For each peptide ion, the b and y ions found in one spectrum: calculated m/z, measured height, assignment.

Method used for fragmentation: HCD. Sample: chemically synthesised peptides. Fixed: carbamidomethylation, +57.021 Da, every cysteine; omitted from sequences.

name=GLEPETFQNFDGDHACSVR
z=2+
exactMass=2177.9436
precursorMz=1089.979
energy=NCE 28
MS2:
171.113; 3 = b2
175.119; 6 = y1
300.155; 3 = b3
361.219; 4 = y3
521.250; 5 = y4
526.251; 1 = b5
592.287; 7 = y5
627.298; 3 = b6
729.346; 15 = y6
774.367; 5 = b7
776.833; 4 = y13(2+)
827.357; 8 = y14(2+)
844.373; 1 = y7
901.394; 17 = y8
902.425; 7 = b8
940.405; 100 = y16(2+)
1004.926; 11 = y17(2+)
1016.421; 8 = y9
1163.490; 10 = y10
1277.533; 11 = y11
1278.564; 7 = b11
1405.591; 7 = y12
1552.660; 4 = y13
1653.707; 1 = y14
END

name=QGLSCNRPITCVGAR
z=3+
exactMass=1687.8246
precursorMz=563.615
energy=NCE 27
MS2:
175.119; 2 = y1
186.087; 1 = b2
299.171; 1 = b3
303.178; 2 = y3
386.203; 1 = b4
402.246; 3 = y4
515.285; 1 = y9(2+)
562.277; 4 = y5
564.285; 100 = b10(2+)
572.306; 9 = y10(2+)
644.300; 1 = b11(2+)
652.322; 13 = y11(2+)
663.324; 4 = y6
695.838; 20 = y12(2+)
722.345; 3 = b13(2+)
752.380; 6 = y13(2+)
780.890; 6 = y14(2+)
873.461; 2 = y8
1026.515; 2 = b9
END

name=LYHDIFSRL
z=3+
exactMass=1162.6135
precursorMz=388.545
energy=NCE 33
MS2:
132.102; 2 = y1
207.610; 2 = b3(2+)
261.655; 2 = y4(2+)
265.124; 14 = b4(2+)
277.155; 1 = b2
288.203; 6 = y2
375.235; 84 = y3
414.214; 16 = b3
444.240; 71 = y7(2+)
516.767; 1 = b8(2+)
522.303; 100 = y4
525.772; 7 = y8(2+)
529.241; 44 = b4
635.388; 47 = y5
642.325; 4 = b5
750.414; 96 = y6
887.473; 5 = y7
END

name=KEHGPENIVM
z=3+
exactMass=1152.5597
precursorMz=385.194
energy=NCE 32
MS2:
150.058; 100 = y1
249.127; 14 = y2
339.664; 15 = b6(2+)
395.204; 14 = b3
396.685; 69 = b7(2+)
452.225; 11 = b4
453.227; 10 = b8(2+)
678.321; 17 = b6
792.363; 93 = b7
905.448; 13 = b8
END

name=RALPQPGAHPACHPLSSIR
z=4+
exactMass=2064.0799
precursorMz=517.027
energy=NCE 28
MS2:
175.119; 7 = y1
283.674; 11 = b5(2+)
336.706; 99 = y6(2+)
341.230; 40 = b3
360.711; 7 = b7(2+)
425.552; 16 = y11(3+)
462.267; 34 = y4
464.759; 28 = b9(2+)
485.250; 13 = y8(2+)
497.586; 8 = b14(3+)
500.589; 53 = y14(3+)
535.281; 6 = b15(3+)
566.341; 43 = b5
569.295; 87 = y10(2+)
575.351; 19 = y5
628.819; 44 = b12(2+)
637.825; 21 = y11(2+)
672.404; 36 = y6
697.349; 56 = b13(2+)
701.854; 15 = y13(2+)
750.380; 100 = y14(2+)
791.452; 24 = b8
809.463; 7 = y7
814.410; 6 = y15(2+)
928.511; 7 = b9
1137.583; 16 = y10
END

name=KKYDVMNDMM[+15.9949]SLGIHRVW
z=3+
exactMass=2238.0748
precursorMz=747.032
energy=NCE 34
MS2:
129.102; 100 = b2(2+)
205.097; 36 = y1
257.197; 11 = b2
299.166; 16 = y4(2+)
304.166; 4 = y2
355.708; 4 = y5(2+)
384.219; 7 = y6(2+)
420.261; 4 = b3
440.761; 5 = y7(2+)
460.267; 19 = y3
497.737; 13 = b8(2+)
535.287; 8 = b4
563.257; 4 = b9(2+)
597.326; 36 = y4
623.315; 4 = y10(2+)
634.356; 8 = b5
636.775; 3 = b10(2+)
710.410; 12 = y5
765.396; 4 = b6
767.431; 74 = y6
880.515; 18 = y7
967.547; 30 = y8
994.466; 14 = b8
1125.507; 5 = b9
END

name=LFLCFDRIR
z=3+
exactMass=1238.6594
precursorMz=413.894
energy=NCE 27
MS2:
175.119; 4 = y1
222.656; 6 = y3(2+)
261.160; 6 = b2
280.169; 1 = y4(2+)
288.203; 1 = y2
353.703; 2 = y5(2+)
374.244; 1 = b3
433.719; 15 = y6(2+)
444.304; 4 = y3
490.261; 100 = y7(2+)
534.274; 1 = b4
559.331; 1 = y4
563.795; 79 = y8(2+)
706.399; 1 = y5
866.430; 1 = y6
952.471; 1 = b7
END

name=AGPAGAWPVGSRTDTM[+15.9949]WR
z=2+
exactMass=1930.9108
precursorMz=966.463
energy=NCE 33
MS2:
175.119; 74 = y1
226.119; 30 = b3
297.156; 28 = b4
354.177; 34 = b5
361.198; 32 = y2
425.214; 75 = b6
609.281; 84 = y4
611.294; 62 = b7
661.320; 5 = y11(2+)
1323.644; 100 = b14
END

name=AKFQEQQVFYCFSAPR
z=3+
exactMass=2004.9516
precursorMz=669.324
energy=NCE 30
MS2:
175.119; 6 = y1
200.139; 16 = b2
272.172; 20 = y2
289.158; 2 = y5(2+)
302.658; 1 = b5(2+)
343.209; 18 = y3
347.208; 3 = b3
366.687; 8 = b6(2+)
369.174; 10 = y6(2+)
430.241; 55 = y4
430.717; 18 = b7(2+)
450.705; 7 = y7(2+)
475.266; 7 = b4
480.251; 9 = b8(2+)
524.239; 3 = y8(2+)
553.785; 3 = b9(2+)
577.309; 83 = y5
604.309; 8 = b5
635.317; 1 = b10(2+)
715.332; 7 = b11(2+)
732.367; 12 = b6
737.340; 100 = y6
860.426; 35 = b7
900.403; 94 = y7
916.427; 1 = b15(2+)
959.495; 32 = b8
1047.472; 71 = y8
1106.563; 19 = b9
1146.540; 9 = y9
1269.626; 4 = b10
1274.599; 1 = y10
1429.657; 1 = b11
END

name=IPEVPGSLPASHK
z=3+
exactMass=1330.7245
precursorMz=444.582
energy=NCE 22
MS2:
147.113; 1 = y1
211.144; 4 = b2
270.150; 100 = y5(2+)
284.172; 1 = y2
326.692; 8 = y6(2+)
340.187; 4 = b3
370.208; 1 = y7(2+)
371.204; 3 = y3
398.719; 1 = y8(2+)
439.255; 10 = b4
442.241; 7 = y4
447.246; 19 = y9(2+)
496.780; 4 = y10(2+)
536.308; 1 = b5
539.294; 91 = y5
561.301; 4 = y11(2+)
593.329; 3 = b6
609.828; 34 = y12(2+)
652.378; 2 = y6
680.361; 33 = b7
739.410; 1 = y7
793.445; 9 = b8
796.431; 1 = y8
893.484; 6 = y9
992.552; 1 = y10
1048.567; 1 = b11
1121.595; 1 = y11
END

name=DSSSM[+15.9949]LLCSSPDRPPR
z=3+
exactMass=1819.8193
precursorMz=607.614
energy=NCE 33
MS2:
175.119; 7 = y1
203.066; 12 = b2
263.166; 10 = y4(2+)
369.224; 10 = y3
412.722; 8 = y7(2+)
456.238; 18 = y8(2+)
524.166; 2 = b5
525.326; 15 = y4
536.254; 63 = y9(2+)
592.796; 100 = y10(2+)
649.338; 92 = y11(2+)
722.855; 25 = y12(2+)
737.405; 2 = y6
766.371; 30 = y13(2+)
809.887; 25 = y14(2+)
END

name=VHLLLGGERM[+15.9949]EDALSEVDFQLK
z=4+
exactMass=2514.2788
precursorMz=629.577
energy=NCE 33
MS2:
147.113; 14 = y1
237.135; 58 = b2
260.197; 14 = y2
317.208; 2 = b6(2+)
350.219; 51 = b3
375.213; 5 = y6(2+)
388.255; 9 = y3
456.231; 7 = b12(3+)
463.303; 25 = b4
483.251; 2 = y8(2+)
535.324; 31 = y4
546.615; 2 = b15(3+)
561.808; 4 = b10(2+)
576.387; 22 = b5
626.329; 8 = b11(2+)
633.408; 5 = b6
650.351; 73 = y5
683.843; 67 = b12(2+)
719.361; 100 = b13(2+)
749.419; 66 = y6
775.903; 17 = b14(2+)
819.419; 11 = b15(2+)
878.462; 20 = y7
883.941; 3 = b16(2+)
965.494; 40 = y8
END

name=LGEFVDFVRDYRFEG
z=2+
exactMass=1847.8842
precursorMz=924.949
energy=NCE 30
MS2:
171.113; 6 = b2
300.155; 14 = b3
447.224; 6 = b4
594.793; 66 = y9(2+)
652.307; 5 = y10(2+)
661.319; 5 = b6
671.315; 100 = y5
671.327; 100 = b11(2+)
749.378; 13 = b12(2+)
775.375; 16 = y12(2+)
786.342; 6 = y6
887.433; 13 = b14(2+)
1063.557; 4 = b9
1178.584; 56 = b10
END